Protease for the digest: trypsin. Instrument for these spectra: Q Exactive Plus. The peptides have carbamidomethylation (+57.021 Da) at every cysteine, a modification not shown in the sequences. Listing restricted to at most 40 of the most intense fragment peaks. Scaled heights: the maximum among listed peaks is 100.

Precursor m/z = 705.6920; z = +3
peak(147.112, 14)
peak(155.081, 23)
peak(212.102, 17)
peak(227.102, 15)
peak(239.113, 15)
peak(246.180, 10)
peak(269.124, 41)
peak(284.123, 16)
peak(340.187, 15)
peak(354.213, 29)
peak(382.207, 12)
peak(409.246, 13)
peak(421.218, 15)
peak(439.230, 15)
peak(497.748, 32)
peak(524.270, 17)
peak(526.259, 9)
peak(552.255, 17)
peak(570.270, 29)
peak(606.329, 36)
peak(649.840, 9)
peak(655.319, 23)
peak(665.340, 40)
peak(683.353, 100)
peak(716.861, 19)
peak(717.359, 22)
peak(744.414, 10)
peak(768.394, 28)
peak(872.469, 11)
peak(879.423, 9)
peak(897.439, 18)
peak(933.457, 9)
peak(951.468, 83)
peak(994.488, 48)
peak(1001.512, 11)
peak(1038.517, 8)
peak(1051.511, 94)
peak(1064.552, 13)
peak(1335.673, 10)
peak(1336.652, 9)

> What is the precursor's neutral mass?
2114.054 Da, calculated as (m/z − 1.00728) × 3.

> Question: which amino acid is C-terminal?
Lysine, i.e. K.

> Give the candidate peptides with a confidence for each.
HTVTMLPGGGIGPELMDYVK [99%]

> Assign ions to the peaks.
147.112 = y1; 155.081 = internal PG; 212.102 = internal PGG; 227.102 = internal PE; 239.113 = b2; 246.180 = y2; 269.124 = internal PGGG; 284.123 = internal GPE; 340.187 = internal PEL; 382.207 = internal PGGGI; 409.246 = y3; 421.218 = b4-H2O; 439.230 = b4; 497.748 = y8++; 524.270 = y4; 526.259 = y9++; 552.255 = b5-H2O; 570.270 = b5; 665.340 = b6-H2O; 683.353 = b6; 716.861 = y14++; 717.359 = y14++ 13C; 768.394 = y6; 879.423 = y7-H2O; 897.439 = y7; 933.457 = b10-H2O; 951.468 = b10; 994.488 = y8; 1051.511 = y9; 1064.552 = b11

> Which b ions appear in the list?
b2, b4, b5, b6, b10 and b11.

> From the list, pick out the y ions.
y1, y2, y3, y4, y6, y7, y8, y9 and y14.

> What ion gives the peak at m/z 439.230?
The annotation at m/z 439.230 is b4, which stands for the first 4 residues (HTVT), charge 1+.